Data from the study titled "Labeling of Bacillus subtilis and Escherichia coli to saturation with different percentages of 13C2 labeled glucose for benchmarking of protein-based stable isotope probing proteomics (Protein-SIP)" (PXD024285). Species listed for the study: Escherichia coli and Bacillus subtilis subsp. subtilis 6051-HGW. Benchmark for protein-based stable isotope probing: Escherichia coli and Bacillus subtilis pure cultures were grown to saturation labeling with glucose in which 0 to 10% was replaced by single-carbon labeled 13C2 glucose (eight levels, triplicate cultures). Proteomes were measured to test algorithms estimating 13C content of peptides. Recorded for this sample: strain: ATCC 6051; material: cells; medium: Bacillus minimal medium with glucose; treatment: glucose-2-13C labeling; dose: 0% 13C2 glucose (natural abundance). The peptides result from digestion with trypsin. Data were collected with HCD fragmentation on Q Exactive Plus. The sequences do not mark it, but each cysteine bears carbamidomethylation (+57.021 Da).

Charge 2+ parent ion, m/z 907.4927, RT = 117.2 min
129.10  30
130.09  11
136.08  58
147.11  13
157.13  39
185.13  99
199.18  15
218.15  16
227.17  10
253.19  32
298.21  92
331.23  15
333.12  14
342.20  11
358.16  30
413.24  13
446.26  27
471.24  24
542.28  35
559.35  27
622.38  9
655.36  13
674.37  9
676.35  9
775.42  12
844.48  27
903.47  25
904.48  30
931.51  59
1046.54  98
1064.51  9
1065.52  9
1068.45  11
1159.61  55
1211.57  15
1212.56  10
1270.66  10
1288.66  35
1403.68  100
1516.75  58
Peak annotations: y1 +K at 147.11, y3 +AL at 331.23, y4 +D at 446.26, y5 +I at 559.35, y6 +D at 674.37, y8 +GL at 844.48, y9 +S at 931.51, y10 +D at 1046.54, y11 +I at 1159.61, y12 +E at 1288.66, y13 +D at 1403.68, b2 +IA at 185.13, b3 +I at 298.21, b6 +LDE at 655.36, y1-H2O at 129.10, y1-NH3 at 130.09, a2 at 157.13, internal IL-CO at 199.18, internal IL at 227.17, internal ILD at 342.20, internal LDE at 358.16, internal AILD at 413.24, internal ILDE at 471.24
Possible identities:
1. IAILDEIDSGLDIDALK | 99%
Molecular formula: C80H136N18O29
Monoisotopic mass: 1812.9721 Da
Precursor error: -0.7 ppm
Intensity explained: 70%
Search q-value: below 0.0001
Taxon: Bacillus subtilis
Precursor neutral mass: 1812.971 Da